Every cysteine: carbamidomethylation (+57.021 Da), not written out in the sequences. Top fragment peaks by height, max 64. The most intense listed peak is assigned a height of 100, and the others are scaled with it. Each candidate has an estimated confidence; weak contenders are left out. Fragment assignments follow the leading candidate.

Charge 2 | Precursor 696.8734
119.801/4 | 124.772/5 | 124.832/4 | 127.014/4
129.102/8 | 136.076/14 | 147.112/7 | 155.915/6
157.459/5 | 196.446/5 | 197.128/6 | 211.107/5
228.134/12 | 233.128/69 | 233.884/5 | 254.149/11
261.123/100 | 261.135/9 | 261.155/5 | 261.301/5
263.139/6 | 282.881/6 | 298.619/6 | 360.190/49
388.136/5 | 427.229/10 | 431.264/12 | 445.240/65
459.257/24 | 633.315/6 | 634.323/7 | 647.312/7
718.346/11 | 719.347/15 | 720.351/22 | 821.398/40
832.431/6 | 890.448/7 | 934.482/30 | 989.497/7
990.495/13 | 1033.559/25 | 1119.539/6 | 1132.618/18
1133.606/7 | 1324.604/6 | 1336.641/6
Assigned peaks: y1 at 147.112; y3 at 261.155; y5 at 445.240; y7 at 633.315; y8 at 720.351; y9 at 821.398; y10 at 934.482; y11 at 1033.559; y12 at 1132.618; b2 at 261.123; b3 at 360.190; b4 at 459.257; y1-H2O at 129.102; y5-H2O at 427.229; a2 at 233.128; a4 at 431.264; internal YV at 263.139; imm Y at 136.076
First choice: PYVVLTSSTPSGGK
ID confidence: high
Other possibilities: n/a
Modified residues: none | Elemental formula: C62H101N15O21 | Theoretical neutral mass: 1391.7296 Da | Precursor error: +1.9 ppm | Explained intensity: 72% | Backbone bonds with an ion: 9 of 13 | Measured neutral mass: 1391.732 Da | Order not shown by the fragments: P1-Y2, S8-T9, P10-S11

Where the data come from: The origin of the sample is Sparus aurata. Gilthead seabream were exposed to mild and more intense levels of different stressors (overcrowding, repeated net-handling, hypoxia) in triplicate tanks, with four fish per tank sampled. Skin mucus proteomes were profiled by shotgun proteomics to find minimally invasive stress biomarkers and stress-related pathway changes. The sample: material: skin mucus; treatment: hypoxia. The digestion used trypsin. The data come from Q Exactive.